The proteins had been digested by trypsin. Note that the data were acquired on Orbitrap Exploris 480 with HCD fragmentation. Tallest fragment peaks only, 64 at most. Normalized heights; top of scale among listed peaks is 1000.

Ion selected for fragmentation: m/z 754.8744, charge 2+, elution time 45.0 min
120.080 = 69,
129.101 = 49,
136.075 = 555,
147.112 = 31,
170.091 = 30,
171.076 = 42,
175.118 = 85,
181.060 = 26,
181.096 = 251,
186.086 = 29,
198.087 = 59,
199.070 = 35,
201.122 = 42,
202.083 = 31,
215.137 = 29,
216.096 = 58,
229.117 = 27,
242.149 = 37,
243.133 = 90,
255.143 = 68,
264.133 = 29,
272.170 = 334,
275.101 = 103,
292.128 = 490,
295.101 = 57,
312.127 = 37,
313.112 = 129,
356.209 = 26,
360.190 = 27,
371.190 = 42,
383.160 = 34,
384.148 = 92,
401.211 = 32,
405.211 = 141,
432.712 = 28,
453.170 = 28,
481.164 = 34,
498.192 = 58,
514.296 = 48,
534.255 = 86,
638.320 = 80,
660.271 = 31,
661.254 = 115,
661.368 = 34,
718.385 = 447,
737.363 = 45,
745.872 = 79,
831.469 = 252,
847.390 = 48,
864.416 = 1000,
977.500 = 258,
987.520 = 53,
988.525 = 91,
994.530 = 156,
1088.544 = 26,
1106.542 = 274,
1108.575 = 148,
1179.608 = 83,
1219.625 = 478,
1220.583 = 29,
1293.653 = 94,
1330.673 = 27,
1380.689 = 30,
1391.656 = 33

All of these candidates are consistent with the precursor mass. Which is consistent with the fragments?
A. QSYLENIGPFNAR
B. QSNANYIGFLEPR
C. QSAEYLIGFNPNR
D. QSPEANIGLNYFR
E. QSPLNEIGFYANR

B, i.e. QSNANYIGFLEPR.

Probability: 99%
Ions assigned:
120.080,imm(F)
136.075,imm(Y)
175.118,y1+
186.086,int(NA)
198.087,b2-H2O+
199.070,b2-NH3+
202.083,int(SN)
215.137,int(LE-CO)
216.096,b2+
243.133,int(LE)
255.143,y2-NH3+
272.170,y2+
312.127,b3-H2O+
313.112,b3-NH3+
384.148,b4-NH3+
401.211,y3+
498.192,b5-NH3+
514.296,y4+
638.320,y11-H2O++
660.271,b6-H2O+
661.254,b6-NH3+
661.368,y5+
718.385,y6+
745.872,parent-H2O++
831.469,y7+
977.500,y8-NH3+
994.530,y8+
1108.575,y9+
1179.608,y10+
1293.653,y11+
1380.689,y12+